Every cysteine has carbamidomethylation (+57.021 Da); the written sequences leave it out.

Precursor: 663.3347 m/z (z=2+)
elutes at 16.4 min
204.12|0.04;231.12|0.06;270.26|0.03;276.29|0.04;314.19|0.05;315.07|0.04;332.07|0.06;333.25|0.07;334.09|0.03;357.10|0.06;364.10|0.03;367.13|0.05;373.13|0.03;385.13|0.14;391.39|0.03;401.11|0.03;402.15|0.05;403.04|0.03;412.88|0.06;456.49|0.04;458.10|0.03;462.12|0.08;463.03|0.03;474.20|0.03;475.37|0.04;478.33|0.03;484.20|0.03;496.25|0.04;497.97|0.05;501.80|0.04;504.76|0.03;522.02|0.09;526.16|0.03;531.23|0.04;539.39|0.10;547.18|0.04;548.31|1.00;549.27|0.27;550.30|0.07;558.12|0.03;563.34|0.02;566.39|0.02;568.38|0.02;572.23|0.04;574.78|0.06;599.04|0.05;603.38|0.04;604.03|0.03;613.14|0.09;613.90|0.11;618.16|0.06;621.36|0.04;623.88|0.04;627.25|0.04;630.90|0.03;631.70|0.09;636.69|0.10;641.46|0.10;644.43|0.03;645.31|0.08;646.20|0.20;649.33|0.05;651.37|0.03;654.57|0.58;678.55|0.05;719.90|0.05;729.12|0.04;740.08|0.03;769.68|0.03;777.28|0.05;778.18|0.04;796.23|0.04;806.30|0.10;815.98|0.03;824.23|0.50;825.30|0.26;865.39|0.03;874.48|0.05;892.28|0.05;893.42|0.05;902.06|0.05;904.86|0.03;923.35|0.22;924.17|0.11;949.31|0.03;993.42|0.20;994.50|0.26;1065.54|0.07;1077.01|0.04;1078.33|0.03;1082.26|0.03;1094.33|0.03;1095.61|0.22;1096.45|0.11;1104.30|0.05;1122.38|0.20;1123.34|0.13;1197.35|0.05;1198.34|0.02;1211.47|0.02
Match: TETAVFKSEEGK, probability 99%
Theoretical neutral mass: 1324.6511 Da; Error: +2.9 ppm; Explained intensity: 58%; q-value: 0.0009; Species: Homo sapiens; Measured neutral mass: 1324.655 Da
Annotation: y10(2+) 548.31; parent-H2O(2+) 654.57; y7 824.23; y7 M+1 825.30; y9 994.50; y10 1095.61; y8 923.35; b9 993.42; b10 1122.38; b4-H2O 385.13; b10 M+1 1123.34; y8 M+1 924.17; y10 M+1 1096.45; y7-H2O 806.30; y10-H2O(2+) 539.39; y11(2+) 613.14; y4 462.12; y3 333.25; b3 332.07; b2 231.12; b3-H2O 314.19; b7 777.28; b6 649.33; y2 204.12; b5-H2O 484.20; a5 474.20; y4 M+1 463.03

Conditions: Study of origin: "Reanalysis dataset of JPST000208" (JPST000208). The sample derives from Homo sapiens. Conditions of this sample: material: cultured cells; health: colorectal cancer; mixed cell lines: SW480 (non-metastatic) and SW620 (metastatic). Digestion of the proteins employed trypsin. The mass spectrometer was LTQ Orbitrap Velos. Fragment masses are of low resolution, good to about 0.5 m/z.